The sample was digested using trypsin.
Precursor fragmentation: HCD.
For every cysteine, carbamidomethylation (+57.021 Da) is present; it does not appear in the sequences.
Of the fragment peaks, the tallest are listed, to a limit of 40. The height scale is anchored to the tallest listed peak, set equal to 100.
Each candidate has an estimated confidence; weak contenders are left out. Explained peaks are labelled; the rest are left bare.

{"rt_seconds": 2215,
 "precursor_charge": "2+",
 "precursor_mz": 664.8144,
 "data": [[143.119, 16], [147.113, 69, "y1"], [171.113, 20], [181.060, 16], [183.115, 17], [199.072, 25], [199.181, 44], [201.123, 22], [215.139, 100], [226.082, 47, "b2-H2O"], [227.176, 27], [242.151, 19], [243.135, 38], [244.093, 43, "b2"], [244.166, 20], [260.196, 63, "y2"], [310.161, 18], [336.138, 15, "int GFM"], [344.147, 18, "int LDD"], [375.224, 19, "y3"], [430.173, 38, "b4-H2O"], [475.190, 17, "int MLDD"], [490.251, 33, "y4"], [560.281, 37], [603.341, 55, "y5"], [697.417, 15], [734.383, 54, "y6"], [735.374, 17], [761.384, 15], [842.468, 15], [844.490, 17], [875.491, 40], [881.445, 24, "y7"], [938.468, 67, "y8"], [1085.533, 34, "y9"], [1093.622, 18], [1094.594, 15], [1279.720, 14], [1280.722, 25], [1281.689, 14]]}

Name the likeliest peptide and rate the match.
ENFGFMLDDIK
Confidence in the match: 99%